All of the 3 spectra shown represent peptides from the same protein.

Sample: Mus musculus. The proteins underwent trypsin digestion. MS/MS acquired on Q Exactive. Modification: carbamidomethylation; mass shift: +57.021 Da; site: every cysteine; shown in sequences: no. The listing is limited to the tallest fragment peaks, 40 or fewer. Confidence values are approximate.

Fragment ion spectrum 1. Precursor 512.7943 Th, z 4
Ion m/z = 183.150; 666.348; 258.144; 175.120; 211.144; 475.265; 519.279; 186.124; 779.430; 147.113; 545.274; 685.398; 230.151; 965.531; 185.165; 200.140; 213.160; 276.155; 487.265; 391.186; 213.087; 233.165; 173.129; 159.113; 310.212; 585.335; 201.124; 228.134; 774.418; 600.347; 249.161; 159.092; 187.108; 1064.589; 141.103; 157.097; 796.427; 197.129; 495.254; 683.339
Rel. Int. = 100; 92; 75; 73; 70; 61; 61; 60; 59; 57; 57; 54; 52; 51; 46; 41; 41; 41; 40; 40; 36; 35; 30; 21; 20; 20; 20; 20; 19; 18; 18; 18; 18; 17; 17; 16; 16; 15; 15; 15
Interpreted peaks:
147.113	y1
230.151	b2
258.144	y2-H2O
276.155	y2
310.212	PIV internal
391.186	y3
519.279	y4
666.348	y5
774.418	b7
779.430	y6
965.531	y8
1064.589	y9
Candidates, best first:
- TKFGKPDPIVSVIFKDEK | 99%

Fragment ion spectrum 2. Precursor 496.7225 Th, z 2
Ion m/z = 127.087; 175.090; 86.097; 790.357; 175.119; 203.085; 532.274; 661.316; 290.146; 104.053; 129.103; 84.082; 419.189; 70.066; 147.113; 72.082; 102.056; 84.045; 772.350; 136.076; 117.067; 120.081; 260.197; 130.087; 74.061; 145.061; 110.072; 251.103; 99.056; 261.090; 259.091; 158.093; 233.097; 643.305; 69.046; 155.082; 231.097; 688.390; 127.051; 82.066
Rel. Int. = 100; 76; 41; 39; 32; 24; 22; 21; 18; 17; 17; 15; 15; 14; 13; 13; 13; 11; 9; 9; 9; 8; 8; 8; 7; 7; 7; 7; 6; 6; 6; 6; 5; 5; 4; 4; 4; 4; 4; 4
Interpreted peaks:
84.045	imm(E-H2O)
86.097	imm(L/I)
102.056	imm(E)
104.053	imm(M)
158.093	y1-NH3
175.090	a2
175.119	y1
203.085	b2
231.097	EE-CO internal
233.097	ME-CO internal
259.091	EE internal
261.090	ME internal
290.146	y2
419.189	y3
532.274	y4
643.305	y5-H2O
661.316	y5
772.350	y6-H2O
790.357	y6
Candidates, best first:
- AMEELEDR | 99%

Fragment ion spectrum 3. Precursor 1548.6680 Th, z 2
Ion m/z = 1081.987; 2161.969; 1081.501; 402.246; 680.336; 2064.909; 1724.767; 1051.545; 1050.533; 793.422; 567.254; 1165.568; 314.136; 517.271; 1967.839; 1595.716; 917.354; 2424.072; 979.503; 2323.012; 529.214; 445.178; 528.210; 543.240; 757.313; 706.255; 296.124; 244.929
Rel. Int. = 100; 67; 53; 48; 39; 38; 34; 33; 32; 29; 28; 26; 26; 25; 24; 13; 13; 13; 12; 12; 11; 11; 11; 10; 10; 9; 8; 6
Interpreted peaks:
296.124	PSE-H2O internal
314.136	PSE internal
402.246	y3
445.178	PSEM internal
517.271	y4
543.240	b6
567.254	PPGWE internal
680.336	y5
706.255	PSEMTC internal
757.313	b8-H2O
793.422	y6
917.354	b9-H2O
979.503	y7
1050.533	y8
1051.545	y8 isotope
1081.501	y17^2+
1165.568	y9
1595.716	y12
1724.767	y13
1967.839	y15
2064.909	y16
2161.969	y17
Candidates, best first:
- AASPSEMTCPPGWEWEDDAWIYDINR | 99%

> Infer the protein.
Myoferlin (Myof, Q69ZN7).